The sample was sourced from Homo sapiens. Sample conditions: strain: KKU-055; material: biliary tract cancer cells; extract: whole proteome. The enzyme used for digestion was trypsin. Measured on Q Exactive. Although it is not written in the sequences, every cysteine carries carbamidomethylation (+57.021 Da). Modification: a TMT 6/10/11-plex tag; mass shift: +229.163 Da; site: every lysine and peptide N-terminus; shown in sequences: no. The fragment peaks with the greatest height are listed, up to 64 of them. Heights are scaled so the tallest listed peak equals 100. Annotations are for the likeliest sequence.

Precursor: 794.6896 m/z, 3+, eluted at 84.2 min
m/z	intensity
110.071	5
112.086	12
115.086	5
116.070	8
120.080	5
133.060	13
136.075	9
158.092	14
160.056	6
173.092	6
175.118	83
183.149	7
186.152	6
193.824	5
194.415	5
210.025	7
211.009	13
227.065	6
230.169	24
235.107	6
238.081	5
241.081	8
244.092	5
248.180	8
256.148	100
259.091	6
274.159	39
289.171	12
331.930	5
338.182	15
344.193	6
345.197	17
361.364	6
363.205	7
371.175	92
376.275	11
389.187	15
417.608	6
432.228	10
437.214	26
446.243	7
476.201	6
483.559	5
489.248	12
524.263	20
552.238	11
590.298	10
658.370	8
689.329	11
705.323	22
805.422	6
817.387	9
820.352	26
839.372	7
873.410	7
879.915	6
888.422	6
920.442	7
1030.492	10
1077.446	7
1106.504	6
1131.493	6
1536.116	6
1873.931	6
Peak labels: y1 +R = 175.12; y3 +FD = 437.21; y4 +D = 552.24; y8++ = 524.26; y13++ = 839.37; b1 +D = 345.20; b2 +S = 432.23; b3 +G = 489.25; b4 +T = 590.30; b5 +D = 705.32; b6 +D = 820.35; b8 +QE = 1077.45; y1-NH3 = 158.09; y8-NH3 = 1030.49; imm(R-NH3) = 112.09; imm(F) = 120.08; tag ion = 230.17
Ranked matches: {"DSGTDDQEEEPLERDFDR": "almost certain"}
Mods: only the fixed ones
Elemental formula: C94[13C]4H149N26[15N]O42
Calculated monoisotopic mass: 2381.0458 Da
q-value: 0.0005
Source protein: Ribonuclease H2 subunit C (RNASEH2C, Q8TDP1)
Stretches of unproven order: Q7-E8, P11-R14, F16-D17